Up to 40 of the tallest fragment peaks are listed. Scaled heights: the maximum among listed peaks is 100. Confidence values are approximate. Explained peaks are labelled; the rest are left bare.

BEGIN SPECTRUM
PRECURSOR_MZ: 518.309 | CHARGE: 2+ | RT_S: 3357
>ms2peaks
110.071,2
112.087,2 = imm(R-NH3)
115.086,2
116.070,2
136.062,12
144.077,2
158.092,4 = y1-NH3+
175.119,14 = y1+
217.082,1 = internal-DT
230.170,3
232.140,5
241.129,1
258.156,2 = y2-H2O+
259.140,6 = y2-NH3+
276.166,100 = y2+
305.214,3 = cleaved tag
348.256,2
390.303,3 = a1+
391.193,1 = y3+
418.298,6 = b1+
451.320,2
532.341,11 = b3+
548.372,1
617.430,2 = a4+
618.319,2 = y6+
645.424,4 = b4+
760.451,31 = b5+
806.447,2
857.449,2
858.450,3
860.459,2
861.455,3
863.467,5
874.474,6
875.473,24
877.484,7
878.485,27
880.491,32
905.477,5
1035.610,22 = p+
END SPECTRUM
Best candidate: (+304.21)-LGGLDTR
Match confidence: 98%
Modified residues: a TMTpro tag on the N-terminus | Chemical formula: C38[13C]7H79N11[15N]2O14 | Calculated mass: 1034.6045 Da | Share of listed intensity explained: 58% | Cleavages seen: 5 of 6 | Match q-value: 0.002 | Source protein: Vacuolar protein sorting-associated protein 52 homolog (Vps52, O55166) | Protein positions: 499-505 | Taxon: Rattus norvegicus | Measured neutral mass: 1034.603 Da | Order not shown by the fragments: none

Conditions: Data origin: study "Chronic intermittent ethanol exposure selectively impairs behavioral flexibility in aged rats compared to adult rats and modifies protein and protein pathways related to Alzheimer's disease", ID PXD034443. Sample: Rattus norvegicus. Experimental condition: material: hippocampus; time: aged (70 weeks old at start); extract: phosphopeptide enrichment; tmt mix: ethanol gavage and water gavage rats; fraction: 4. The proteins had been digested by trypsin. Source instrument: Q Exactive HF.